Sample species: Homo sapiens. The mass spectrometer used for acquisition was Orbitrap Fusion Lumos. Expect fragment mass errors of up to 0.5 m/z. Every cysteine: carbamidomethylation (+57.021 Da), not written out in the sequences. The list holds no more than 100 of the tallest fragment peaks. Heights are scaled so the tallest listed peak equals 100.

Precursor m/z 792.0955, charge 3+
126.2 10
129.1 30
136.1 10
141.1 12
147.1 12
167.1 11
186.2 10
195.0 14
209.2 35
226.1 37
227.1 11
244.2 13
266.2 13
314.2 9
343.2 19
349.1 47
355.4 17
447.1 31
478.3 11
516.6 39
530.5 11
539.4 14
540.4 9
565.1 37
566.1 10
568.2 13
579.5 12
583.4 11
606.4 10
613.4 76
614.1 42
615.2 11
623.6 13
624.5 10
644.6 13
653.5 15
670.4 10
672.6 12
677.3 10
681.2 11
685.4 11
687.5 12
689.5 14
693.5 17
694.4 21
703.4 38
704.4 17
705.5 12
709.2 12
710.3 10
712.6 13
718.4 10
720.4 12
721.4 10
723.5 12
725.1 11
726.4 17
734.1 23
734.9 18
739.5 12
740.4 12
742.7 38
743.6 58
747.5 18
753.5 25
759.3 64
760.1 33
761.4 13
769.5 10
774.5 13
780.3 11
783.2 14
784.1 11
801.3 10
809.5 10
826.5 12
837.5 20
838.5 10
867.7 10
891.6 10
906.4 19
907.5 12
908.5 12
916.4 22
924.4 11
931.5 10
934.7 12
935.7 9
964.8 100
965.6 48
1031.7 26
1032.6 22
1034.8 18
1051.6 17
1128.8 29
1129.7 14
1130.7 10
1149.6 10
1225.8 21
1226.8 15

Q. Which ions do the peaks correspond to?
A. {"129.1": "y1-H2O", "147.1": "y1", "209.2": "b2", "266.2": "b3", "343.2": "y3", "349.1": "b4-H3PO4", "447.1": "b4", "516.6": "y10 2+", "565.1": "y11 2+", "613.4": "y12 2+", "623.6": "b13-H3PO4 2+", "672.6": "b13 2+", "720.4": "b15-H3PO4 2+ or b7-H2O", "723.5": "y7-NH3", "739.5": "b8-H3PO4", "740.4": "y7", "743.6": "b22 3+", "759.3": "parent-H3PO4 3+", "769.5": "y15 2+ or b15 2+", "826.5": "b9-H3PO4", "837.5": "b8", "838.5": "b8 iso1", "867.7": "y17 2+", "906.4": "b9-H2O", "907.5": "b9-H2O iso1", "924.4": "b9", "934.7": "y9", "964.8": "y19 2+", "1031.7": "y10", "1034.8": "y21-H3PO4 2+", "1051.6": "b11-H3PO4", "1128.8": "y11", "1129.7": "y11 iso1", "1149.6": "b11", "1225.8": "y12", "1226.8": "y12 iso1"}

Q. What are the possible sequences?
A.
1. AHGT(+79.97)PPPVSPKPPPPPTAPKPVK (high, 95%)

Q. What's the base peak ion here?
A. That's y19 2+ at m/z 964.8, in other words the last 19 residues (PPPVSPKPPPPPTAPKPVK), charge 2+.

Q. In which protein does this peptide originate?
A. Caskin-1 (CASKIN1, Q8WXD9), residues 1263 to 1285.

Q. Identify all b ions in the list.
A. b2, b3, b4, b8, b9, b11, b13 and b22.